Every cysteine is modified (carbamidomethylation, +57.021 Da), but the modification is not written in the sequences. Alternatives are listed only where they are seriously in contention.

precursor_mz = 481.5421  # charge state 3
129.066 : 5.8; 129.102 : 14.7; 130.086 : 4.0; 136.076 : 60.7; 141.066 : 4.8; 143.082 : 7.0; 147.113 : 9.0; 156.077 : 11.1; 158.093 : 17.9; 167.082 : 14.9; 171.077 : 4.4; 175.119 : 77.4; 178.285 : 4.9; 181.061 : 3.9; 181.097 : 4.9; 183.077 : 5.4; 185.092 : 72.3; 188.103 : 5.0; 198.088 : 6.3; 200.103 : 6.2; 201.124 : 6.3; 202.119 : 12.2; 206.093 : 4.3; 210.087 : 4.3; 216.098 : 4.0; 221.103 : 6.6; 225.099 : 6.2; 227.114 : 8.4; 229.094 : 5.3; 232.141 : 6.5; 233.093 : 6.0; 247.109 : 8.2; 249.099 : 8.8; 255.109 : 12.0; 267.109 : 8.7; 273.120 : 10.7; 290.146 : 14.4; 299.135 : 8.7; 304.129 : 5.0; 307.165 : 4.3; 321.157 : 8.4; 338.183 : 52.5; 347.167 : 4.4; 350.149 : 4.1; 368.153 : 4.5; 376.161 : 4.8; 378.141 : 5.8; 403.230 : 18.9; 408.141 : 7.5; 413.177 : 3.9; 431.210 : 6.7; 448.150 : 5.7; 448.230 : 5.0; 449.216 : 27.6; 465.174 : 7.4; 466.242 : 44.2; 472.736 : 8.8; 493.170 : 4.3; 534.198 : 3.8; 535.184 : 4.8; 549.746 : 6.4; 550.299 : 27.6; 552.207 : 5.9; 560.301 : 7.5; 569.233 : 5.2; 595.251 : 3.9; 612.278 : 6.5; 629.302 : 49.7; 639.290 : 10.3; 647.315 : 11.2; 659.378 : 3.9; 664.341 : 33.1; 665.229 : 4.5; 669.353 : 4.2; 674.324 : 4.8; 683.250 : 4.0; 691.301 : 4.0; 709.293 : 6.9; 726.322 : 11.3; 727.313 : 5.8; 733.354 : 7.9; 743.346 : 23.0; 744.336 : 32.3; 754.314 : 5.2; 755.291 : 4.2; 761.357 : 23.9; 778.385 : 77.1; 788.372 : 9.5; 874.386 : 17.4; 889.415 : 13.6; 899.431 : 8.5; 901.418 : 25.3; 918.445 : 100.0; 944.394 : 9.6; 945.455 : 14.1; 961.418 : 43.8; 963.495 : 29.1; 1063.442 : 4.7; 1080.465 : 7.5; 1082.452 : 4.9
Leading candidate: NTEHSMNYQYR (99%)
Mods: none | Formula: C60H87N19O21S | Precursor mass error: +0.0 ppm | Intensity explained: 37% | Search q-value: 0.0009 | Organism: Mus musculus | Stretches of unproven order: N1-T2
What each peak is: 175.12 is y1+, 338.18 is y2+, 466.24 is y3+, 629.30 is y4+, 743.35 is y5+, 874.39 is y6+, 961.42 is y7+, 549.75 is y8++, 216.10 is b2+, 569.23 is b5+, 158.09 is y1-NH3+, 321.16 is y2-NH3+, 448.23 is y3-H2O+, 449.22 is y3-NH3+, 612.28 is y4-NH3+, 726.32 is y5-NH3+, 944.39 is y7-NH3+, 1080.47 is y8-H2O+, 198.09 is b2-H2O+, 465.17 is b4-NH3+, 233.09 is b4-NH3++, 552.21 is b5-NH3+, 683.25 is b6-NH3+, 188.10 is a2+, 136.08 is imm Y

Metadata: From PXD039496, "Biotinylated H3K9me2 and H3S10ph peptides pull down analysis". Sample: Mus musculus. Cleaved with trypsin. Analysis was carried out on Orbitrap Fusion Lumos. The peak lists were processed by MaxQuant, which moves fragments of known charge to their 1+ m/z.